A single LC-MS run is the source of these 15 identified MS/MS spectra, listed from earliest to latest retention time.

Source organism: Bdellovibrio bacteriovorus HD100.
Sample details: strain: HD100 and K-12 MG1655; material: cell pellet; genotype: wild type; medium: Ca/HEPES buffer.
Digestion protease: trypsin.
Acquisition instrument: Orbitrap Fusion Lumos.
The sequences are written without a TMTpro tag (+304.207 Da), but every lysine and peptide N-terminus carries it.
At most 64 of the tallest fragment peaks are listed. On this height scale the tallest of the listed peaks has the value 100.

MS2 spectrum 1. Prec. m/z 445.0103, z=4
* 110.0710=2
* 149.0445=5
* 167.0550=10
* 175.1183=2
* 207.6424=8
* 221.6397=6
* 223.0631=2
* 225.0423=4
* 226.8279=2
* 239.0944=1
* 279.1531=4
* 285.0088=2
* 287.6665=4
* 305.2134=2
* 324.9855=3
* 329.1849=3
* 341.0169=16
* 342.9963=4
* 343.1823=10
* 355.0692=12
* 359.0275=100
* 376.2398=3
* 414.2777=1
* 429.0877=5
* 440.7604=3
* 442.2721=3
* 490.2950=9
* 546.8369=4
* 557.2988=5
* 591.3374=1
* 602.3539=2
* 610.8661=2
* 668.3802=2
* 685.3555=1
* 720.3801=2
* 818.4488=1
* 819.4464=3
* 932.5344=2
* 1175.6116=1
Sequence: HDQIVESGKR
Match confidence: 99%
Next best: -
Modified residues: only the fixed ones; Protein: DUF4142 domain-containing protein (Bd0172, Q6MRB8)
Fragment assignments: H immonium at 110.0710; y1 at 175.1183; b1^2 at 221.6397; b2^2 at 279.1531; intact tag at 305.2134; b3^2 at 343.1823; y4^2 at 376.2398; a1 at 414.2777; y5^2 at 440.7604; b1 at 442.2721; y6^2 at 490.2950; y7^2 at 546.8369; b2 at 557.2988; y8-NH3^2 at 602.3539; y8^2 at 610.8661; y9^2 at 668.3802; b3 at 685.3555

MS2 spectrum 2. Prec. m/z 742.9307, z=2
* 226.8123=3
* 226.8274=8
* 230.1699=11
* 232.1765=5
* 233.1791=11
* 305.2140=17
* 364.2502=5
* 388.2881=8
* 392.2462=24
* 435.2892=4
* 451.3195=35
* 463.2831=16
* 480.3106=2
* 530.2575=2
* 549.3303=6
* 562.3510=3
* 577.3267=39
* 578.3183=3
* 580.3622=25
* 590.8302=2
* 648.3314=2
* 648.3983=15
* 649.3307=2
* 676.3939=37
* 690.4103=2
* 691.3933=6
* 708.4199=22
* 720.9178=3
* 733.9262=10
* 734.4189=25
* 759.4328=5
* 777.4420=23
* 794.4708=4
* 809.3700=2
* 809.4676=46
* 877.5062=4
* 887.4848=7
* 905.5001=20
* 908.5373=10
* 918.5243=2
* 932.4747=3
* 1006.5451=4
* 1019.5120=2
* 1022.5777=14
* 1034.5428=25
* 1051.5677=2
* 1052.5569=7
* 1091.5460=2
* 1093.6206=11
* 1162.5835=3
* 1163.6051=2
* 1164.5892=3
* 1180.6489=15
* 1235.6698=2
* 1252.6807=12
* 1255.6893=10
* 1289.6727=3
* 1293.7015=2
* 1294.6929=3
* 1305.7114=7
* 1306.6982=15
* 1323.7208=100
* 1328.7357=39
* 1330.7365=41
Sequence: SANVTQEK
Match confidence: 99%
Next best: -
Modified residues: only the fixed ones; Protein: Cell wall surface anchor family protein (Bd2872, Q6MJA9)
Fragment assignments: intact tag at 305.2140; a1 at 364.2502; b1 at 392.2462; a2 at 435.2892; y1 at 451.3195; b2 at 463.2831; a3 at 549.3303; y2-H2O at 562.3510; b3 at 577.3267; y2 at 580.3622; a4 at 648.3983; b4 at 676.3939; y3-H2O at 690.4103; y3-NH3 at 691.3933; y3 at 708.4199; p-H2O^2 at 733.9262; p-NH3^2 at 734.4189; b5-H2O at 759.4328; b5 at 777.4420; y4 at 809.4676; a6 at 877.5062; b6-H2O at 887.4848; b6 at 905.5001; y5 at 908.5373; a7 at 1006.5451; y6 at 1022.5777; b7 at 1034.5428; y7 at 1093.6206

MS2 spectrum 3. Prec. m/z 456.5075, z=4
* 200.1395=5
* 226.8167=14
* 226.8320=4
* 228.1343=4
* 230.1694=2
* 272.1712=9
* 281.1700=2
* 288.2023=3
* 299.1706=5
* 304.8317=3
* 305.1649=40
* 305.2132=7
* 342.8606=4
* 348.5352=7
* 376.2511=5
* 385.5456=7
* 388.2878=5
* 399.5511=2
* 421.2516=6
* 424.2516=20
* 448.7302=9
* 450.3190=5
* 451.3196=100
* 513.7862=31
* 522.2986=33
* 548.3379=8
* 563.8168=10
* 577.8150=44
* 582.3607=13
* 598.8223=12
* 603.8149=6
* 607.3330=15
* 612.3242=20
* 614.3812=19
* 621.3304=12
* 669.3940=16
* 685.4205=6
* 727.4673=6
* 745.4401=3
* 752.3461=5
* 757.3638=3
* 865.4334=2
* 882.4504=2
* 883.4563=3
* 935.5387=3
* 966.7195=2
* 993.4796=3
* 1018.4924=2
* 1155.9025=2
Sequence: AHREDLQSMK
Match confidence: 98%
Next best: -
Modified residues: only the fixed ones; Protein: GTPase HflX (hflX, Q6MIB6)
Fragment assignments: b5^3 at 305.1649; intact tag at 305.2132; b6^3 at 342.8606; b1 at 376.2511; b7^3 at 385.5456; b5-NH3^2 at 448.7302; y1 at 451.3196; b6^2 at 513.7862; b7^2 at 577.8150; y2 at 582.3607; b8-H2O^2 at 612.3242; b8^2 at 621.3304; y3 at 669.3940

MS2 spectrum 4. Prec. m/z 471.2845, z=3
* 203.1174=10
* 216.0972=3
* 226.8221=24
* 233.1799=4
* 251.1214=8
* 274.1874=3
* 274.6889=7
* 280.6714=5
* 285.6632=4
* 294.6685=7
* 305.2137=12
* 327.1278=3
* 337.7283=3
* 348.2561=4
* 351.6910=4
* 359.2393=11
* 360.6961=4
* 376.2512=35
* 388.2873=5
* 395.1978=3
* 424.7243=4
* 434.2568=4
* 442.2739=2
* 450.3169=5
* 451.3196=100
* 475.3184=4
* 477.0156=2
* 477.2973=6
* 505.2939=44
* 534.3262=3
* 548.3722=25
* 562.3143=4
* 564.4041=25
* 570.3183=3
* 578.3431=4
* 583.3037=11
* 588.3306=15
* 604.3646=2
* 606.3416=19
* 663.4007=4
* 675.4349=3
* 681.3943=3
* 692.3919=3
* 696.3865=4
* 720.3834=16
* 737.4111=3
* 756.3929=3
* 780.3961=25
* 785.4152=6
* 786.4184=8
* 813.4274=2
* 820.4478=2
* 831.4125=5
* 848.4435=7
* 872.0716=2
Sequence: AETNQLK
Match confidence: 98%
Next best: -
Modified residues: only the fixed ones; Protein: histidine kinase (asgA, Q6MI65)
Fragment assignments: internal TN at 216.0972; intact tag at 305.2137; a1 at 348.2561; b1 at 376.2512; y1 at 451.3196; a2 at 477.2973; b2 at 505.2939; y2 at 564.4041; a3 at 578.3431; b3-H2O at 588.3306; b3 at 606.3416; y3-NH3 at 675.4349; a4 at 692.3919; b4 at 720.3834; a5 at 820.4478; b5-NH3 at 831.4125; b5 at 848.4435

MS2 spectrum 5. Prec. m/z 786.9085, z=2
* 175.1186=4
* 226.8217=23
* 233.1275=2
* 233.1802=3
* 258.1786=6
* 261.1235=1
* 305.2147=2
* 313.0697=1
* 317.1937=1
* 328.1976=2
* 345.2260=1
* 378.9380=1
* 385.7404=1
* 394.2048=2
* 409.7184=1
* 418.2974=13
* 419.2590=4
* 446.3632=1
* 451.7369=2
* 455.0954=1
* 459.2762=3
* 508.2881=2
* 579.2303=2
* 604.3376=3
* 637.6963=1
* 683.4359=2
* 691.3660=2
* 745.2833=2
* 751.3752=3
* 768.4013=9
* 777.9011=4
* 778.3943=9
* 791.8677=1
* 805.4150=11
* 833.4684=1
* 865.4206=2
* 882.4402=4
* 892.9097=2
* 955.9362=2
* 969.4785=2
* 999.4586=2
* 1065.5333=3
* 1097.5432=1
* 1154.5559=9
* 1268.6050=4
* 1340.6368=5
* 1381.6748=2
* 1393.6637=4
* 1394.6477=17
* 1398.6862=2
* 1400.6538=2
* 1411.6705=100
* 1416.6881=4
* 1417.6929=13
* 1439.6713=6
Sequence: NGQSNPYYGLR
Match confidence: 99%
Next best: -
Modified residues: only the fixed ones; Protein: Uncharacterized protein (Bd2744, Q6MJM8)
Fragment assignments: y1 at 175.1186; intact tag at 305.2147; y3-NH3 at 328.1976; y3 at 345.2260; b1 at 419.2590; y4 at 508.2881; b3 at 604.3376; b4 at 691.3660; y6-NH3 at 751.3752; y6 at 768.4013; p-H2O^2 at 777.9011; p-NH3^2 at 778.3943; b5 at 805.4150; y7-NH3 at 865.4206; y7 at 882.4402; y8 at 969.4785; b7 at 1065.5333; y9 at 1097.5432; y10 at 1154.5559; b9-NH3 at 1268.6050; b10-NH3 at 1381.6748; b10 at 1398.6862

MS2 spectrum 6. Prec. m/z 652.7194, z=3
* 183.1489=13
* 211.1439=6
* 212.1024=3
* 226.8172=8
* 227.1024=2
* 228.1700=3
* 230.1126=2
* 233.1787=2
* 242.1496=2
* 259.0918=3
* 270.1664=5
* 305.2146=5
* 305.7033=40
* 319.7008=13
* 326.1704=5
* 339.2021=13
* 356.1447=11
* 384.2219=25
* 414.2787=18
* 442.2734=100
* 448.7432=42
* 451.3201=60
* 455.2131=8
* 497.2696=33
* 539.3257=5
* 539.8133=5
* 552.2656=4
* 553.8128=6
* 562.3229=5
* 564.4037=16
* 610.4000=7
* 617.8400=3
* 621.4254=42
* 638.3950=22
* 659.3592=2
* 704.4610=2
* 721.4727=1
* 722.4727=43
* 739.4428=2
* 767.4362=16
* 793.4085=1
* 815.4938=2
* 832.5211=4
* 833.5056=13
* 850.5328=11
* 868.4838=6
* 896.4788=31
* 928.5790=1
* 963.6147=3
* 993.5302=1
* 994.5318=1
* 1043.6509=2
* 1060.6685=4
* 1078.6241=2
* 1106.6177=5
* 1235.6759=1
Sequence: HPVEEPLQTGIK
Match confidence: 99%
Next best: -
Modified residues: only the fixed ones; Protein: ATP synthase subunit alpha (atpA, Q6MGM5)
Fragment assignments: internal PL-CO at 183.1489; internal PL at 211.1439; internal QT-H2O at 212.1024; internal EP at 227.1024; internal QT at 230.1126; internal LQ at 242.1496; internal EE at 259.0918; b2^2 at 270.1664; intact tag at 305.2146; b3^2 at 319.7008; internal PVE at 326.1704; internal PLQ at 339.2021; internal EEP at 356.1447; b4^2 at 384.2219; a1 at 414.2787; b1 at 442.2734; b5^2 at 448.7432; y1 at 451.3201; internal PVEE at 455.2131; b6^2 at 497.2696; b2 at 539.3257; internal PVEEP at 552.2656; b7^2 at 553.8128; y2 at 564.4037; a3 at 610.4000; b8^2 at 617.8400; y3 at 621.4254; b3 at 638.3950; b9-H2O^2 at 659.3592; y4-H2O at 704.4610; y4 at 722.4727; a4 at 739.4428; b4 at 767.4362; y5-H2O at 832.5211; y5-NH3 at 833.5056; y5 at 850.5328; a5 at 868.4838; b5 at 896.4788; y6 at 963.6147; b6 at 993.5302; b6 iso1 at 994.5318; y7-NH3 at 1043.6509; y7 at 1060.6685; a7 at 1078.6241; b7 at 1106.6177

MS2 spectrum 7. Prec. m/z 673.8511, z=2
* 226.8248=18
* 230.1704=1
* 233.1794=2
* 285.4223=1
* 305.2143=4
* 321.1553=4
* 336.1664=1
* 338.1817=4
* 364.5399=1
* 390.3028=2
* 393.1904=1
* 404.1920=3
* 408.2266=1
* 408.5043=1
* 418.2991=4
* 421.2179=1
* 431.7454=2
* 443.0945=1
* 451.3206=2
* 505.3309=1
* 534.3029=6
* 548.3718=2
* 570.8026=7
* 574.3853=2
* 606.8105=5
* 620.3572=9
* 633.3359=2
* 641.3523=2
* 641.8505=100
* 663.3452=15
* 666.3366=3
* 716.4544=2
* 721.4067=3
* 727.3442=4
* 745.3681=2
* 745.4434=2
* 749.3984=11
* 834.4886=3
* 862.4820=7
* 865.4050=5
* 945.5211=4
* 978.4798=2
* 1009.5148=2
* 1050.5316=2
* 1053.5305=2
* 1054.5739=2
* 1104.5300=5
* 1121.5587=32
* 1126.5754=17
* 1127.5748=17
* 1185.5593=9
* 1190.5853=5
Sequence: ISDELM[Oxidation]YR
Match confidence: 90%
Next best: -
Modified residues: oxidation on M6; Protein: Tyrosine--tRNA ligase (tyrS, Q6MNQ2)
Fragment assignments: intact tag at 305.2143; y2-NH3 at 321.1553; y2 at 338.1817; a1 at 390.3028; b1 at 418.2991; y3-CH4SO at 421.2179; b2 at 505.3309; y4-CH4SO at 534.3029; b3 at 620.3572; p-CH4SO^2 at 641.8505; y5-CH4SO at 663.3452; a4 at 721.4067; y5 at 727.3442; b4 at 749.3984; a5 at 834.4886; b5 at 862.4820; y7-CH4SO at 865.4050; b6-CH4SO at 945.5211; b6 at 1009.5148

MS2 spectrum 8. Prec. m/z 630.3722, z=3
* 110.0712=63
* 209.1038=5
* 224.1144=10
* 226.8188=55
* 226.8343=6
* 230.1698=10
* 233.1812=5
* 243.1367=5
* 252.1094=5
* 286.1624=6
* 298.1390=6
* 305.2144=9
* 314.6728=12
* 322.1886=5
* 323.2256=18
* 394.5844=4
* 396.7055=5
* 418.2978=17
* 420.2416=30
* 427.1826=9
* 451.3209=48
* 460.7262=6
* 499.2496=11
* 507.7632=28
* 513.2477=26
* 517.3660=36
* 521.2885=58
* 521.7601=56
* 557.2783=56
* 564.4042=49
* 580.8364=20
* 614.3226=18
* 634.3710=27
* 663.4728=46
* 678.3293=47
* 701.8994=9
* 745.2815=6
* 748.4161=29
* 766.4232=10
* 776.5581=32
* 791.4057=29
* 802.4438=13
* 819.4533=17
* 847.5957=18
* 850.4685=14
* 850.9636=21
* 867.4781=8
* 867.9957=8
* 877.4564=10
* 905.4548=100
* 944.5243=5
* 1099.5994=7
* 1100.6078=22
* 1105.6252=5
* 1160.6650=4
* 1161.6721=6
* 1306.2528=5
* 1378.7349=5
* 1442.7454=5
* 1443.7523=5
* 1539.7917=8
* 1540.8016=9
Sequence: DEEINHAIVLK
Match confidence: 99%
Next best: -
Modified residues: only the fixed ones; Protein: Putative uroporphyrin-III C-methyltransferase (Bd0515, Q6MQF5)
Fragment assignments: H immonium at 110.0712; internal HA at 209.1038; internal NH-CO at 224.1144; internal NH at 252.1094; intact tag at 305.2144; internal HAI at 322.1886; b1 at 420.2416; y1 at 451.3209; b6-NH3^2 at 513.2477; a2 at 521.2885; b6^2 at 521.7601; b7^2 at 557.2783; y2 at 564.4042; y3 at 663.4728; b3 at 678.3293; y4 at 776.5581; b4 at 791.4057; y5 at 847.5957; a5 at 877.4564; b5 at 905.4548

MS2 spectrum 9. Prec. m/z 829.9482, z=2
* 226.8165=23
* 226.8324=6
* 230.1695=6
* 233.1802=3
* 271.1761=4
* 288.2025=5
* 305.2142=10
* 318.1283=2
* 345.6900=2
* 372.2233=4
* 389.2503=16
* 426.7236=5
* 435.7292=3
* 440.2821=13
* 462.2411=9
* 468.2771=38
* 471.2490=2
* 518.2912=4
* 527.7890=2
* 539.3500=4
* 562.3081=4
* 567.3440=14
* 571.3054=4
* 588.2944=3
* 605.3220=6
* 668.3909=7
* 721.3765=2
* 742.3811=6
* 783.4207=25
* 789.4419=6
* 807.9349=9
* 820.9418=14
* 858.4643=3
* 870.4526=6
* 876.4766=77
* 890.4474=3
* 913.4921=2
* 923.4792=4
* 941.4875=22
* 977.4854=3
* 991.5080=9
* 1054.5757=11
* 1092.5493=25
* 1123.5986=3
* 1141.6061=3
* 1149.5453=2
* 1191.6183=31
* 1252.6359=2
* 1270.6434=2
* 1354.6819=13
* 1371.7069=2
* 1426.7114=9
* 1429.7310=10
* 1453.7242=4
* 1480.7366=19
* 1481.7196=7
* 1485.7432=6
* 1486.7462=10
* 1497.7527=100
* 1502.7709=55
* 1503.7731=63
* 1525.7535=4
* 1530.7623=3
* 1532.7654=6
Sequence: YVTDSAISETLR
Match confidence: 99%
Next best: -
Modified residues: only the fixed ones; Protein: Putative hydrolase (Bd0407, Q6MQQ3)
Fragment assignments: y2-NH3 at 271.1761; y2 at 288.2025; intact tag at 305.2142; internal SET at 318.1283; y3-NH3 at 372.2233; y3 at 389.2503; a1 at 440.2821; b1 at 468.2771; y4 at 518.2912; a2 at 539.3500; b2 at 567.3440; y5-NH3 at 588.2944; y5 at 605.3220; b3 at 668.3909; b4 at 783.4207; y7 at 789.4419; p-H2O^2 at 820.9418; y8-H2O at 858.4643; b5 at 870.4526; y8 at 876.4766; a6 at 913.4921; b6-H2O at 923.4792; b6 at 941.4875; y9 at 991.5080; b7 at 1054.5757; y10 at 1092.5493; b8-H2O at 1123.5986; b8 at 1141.6061; y11 at 1191.6183; b9-H2O at 1252.6359; b9 at 1270.6434; b10 at 1371.7069

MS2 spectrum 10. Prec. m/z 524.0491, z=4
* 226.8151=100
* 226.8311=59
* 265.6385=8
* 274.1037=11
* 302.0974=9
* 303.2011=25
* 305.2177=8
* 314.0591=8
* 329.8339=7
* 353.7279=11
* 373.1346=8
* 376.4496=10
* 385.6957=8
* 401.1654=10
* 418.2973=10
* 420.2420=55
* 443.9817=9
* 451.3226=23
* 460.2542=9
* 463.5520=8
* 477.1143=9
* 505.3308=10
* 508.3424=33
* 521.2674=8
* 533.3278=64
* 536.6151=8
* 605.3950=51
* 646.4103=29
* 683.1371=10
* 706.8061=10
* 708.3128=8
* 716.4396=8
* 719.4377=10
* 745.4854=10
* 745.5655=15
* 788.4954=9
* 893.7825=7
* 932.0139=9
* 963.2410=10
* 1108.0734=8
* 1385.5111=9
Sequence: DILSADADVVANPGK
Match confidence: 99%
Next best: -
Modified residues: only the fixed ones; Protein: Aconitate hydratase A (leuC, Q6MJJ3)
Fragment assignments: internal SAD at 274.1037; internal DAD at 302.0974; y3^2 at 303.2011; intact tag at 305.2177; internal ADAD at 373.1346; internal DADV at 401.1654; b1 at 420.2420; y1 at 451.3226; a2 at 505.3308; y2 at 508.3424; b2 at 533.3278; y3 at 605.3950; b3 at 646.4103; y4 at 719.4377

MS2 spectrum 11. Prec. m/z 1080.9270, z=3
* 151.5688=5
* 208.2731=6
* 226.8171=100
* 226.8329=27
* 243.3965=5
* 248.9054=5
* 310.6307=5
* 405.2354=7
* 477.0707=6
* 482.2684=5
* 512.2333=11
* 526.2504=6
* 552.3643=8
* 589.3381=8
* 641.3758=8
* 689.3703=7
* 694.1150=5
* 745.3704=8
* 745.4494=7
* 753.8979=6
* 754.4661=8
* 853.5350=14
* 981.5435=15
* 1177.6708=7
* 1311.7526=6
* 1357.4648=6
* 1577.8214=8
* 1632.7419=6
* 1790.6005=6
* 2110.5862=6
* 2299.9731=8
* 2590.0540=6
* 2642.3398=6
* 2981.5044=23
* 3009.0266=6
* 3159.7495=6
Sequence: HQAPAATPVAEEAPEGIDLSVVTTTK
Match confidence: 90%
Next best: -
Modified residues: only the fixed ones; Protein: Uncharacterized protein (Bd1937, Q6MLR9)
Fragment assignments: b5^2 at 405.2354; b7-H2O^2 at 482.2684; internal PEGID at 512.2333; internal PVAEE at 526.2504; y2 at 552.3643; b9^2 at 589.3381; b3 at 641.3758; b11^2 at 689.3703; b12^2 at 753.8979; y4 at 754.4661; y5 at 853.5350; b7 at 981.5435; b9 at 1177.6708; b13 at 1577.8214

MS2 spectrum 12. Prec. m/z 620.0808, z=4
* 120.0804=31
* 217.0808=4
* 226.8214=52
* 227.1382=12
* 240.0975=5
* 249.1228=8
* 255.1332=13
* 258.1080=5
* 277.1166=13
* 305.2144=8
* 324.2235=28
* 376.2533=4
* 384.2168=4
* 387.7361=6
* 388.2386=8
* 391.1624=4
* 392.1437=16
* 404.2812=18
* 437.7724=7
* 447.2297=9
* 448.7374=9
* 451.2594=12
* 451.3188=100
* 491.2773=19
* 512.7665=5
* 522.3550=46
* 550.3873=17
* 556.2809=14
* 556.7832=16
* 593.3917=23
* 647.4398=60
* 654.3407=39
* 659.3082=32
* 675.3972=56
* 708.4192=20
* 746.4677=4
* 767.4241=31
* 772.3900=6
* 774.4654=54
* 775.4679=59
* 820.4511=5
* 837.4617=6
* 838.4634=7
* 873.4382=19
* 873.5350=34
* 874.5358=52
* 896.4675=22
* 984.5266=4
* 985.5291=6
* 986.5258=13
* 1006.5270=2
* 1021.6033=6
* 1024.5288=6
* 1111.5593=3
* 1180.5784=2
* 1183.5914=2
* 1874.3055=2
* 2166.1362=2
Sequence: ADYLEQSSTMASEIPVK
Match confidence: 99%
Next best: -
Modified residues: only the fixed ones; Protein: 2-oxoadipate dioxygenase/decarboxylase (Bd2420, Q6MKH3)
Fragment assignments: intact tag at 305.2144; y3^2 at 324.2235; b1 at 376.2533; internal STMA at 391.1624; y1 at 451.3188; b2 at 491.2773; y2 at 550.3873; y3 at 647.4398; b3 at 654.3407; b4 at 767.4241; b5 at 896.4675; b6 at 1024.5288; b7 at 1111.5593; b8-H2O at 1180.5784
Likely interfering peptide: VVGDVVFEDAAK, charge 3, m/z 619.69; its peaks: y2 at 522.3550; y3 at 593.3917; b4 at 675.3972; y4 at 708.4192; b5 at 774.4654; y5 at 837.4617; b6 at 873.5350; y6 at 984.5266

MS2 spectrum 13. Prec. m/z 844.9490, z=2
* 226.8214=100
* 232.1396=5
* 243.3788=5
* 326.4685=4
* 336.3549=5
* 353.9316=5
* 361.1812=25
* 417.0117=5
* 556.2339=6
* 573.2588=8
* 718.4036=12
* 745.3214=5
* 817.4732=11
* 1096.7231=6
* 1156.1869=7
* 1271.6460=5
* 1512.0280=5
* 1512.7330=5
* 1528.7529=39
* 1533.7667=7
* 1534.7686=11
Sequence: NGIEVWLPDEGR
Match confidence: 90%
Next best: -
Modified residues: only the fixed ones; Protein: Lipoprotein releasing system transmembrane protein (Bd1774, Q6MM69)
Fragment assignments: y2 at 232.1396; y3 at 361.1812; y5-NH3 at 556.2339; y5 at 573.2588; b4 at 718.4036; b5 at 817.4732

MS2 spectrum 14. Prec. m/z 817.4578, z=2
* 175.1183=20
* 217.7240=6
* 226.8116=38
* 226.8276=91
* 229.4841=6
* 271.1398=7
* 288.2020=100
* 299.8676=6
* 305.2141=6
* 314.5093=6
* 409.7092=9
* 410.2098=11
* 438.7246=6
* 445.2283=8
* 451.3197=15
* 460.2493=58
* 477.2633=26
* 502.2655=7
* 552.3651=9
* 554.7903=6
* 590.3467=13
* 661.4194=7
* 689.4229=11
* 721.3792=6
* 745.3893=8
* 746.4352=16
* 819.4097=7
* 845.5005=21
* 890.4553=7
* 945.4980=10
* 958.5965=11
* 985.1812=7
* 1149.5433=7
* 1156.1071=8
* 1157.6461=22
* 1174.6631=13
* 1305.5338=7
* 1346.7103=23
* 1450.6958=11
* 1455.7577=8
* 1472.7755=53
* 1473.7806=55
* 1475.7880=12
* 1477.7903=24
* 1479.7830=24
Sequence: GDLVGVITDGDIR
Match confidence: 99%
Next best: -
Modified residues: only the fixed ones; Protein: Polysialic acid capsule expression protein (kpsF, Q6MPN9)
Fragment assignments: y1 at 175.1183; y2 at 288.2020; intact tag at 305.2141; y4 at 460.2493; b2 at 477.2633; b3 at 590.3467; b5 at 746.4352; b6 at 845.5005; y9 at 945.4980; b7 at 958.5965; y11 at 1157.6461; b9 at 1174.6631; b11 at 1346.7103
Likely interfering peptide: EGAQEALGMLDNAQTSISGTR, charge 3, m/z 818.41; its peaks: y7 at 721.3792; b5 at 819.4097; b6 at 890.4553; y11 at 1149.5433; y14 at 1450.6958

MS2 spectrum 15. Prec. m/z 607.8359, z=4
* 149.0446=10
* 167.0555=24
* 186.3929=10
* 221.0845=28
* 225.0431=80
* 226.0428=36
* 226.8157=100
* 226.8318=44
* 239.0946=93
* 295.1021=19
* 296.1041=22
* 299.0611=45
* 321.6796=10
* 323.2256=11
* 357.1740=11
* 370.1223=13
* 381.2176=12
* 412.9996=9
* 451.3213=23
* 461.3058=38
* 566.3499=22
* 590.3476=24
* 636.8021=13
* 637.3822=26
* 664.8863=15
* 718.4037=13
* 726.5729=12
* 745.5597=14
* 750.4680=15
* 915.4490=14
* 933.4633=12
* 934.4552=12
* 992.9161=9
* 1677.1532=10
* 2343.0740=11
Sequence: GVENDGGLDAGLIYLADK
Match confidence: 90%
Next best: -
Modified residues: only the fixed ones; Protein: Uncharacterized protein (Bd2212, Q6ML11)
Fragment assignments: y1 at 451.3213; b2 at 461.3058; y2 at 566.3499; b3 at 590.3476; y3 at 637.3822; y4 at 750.4680; b7-H2O at 915.4490; b7 at 933.4633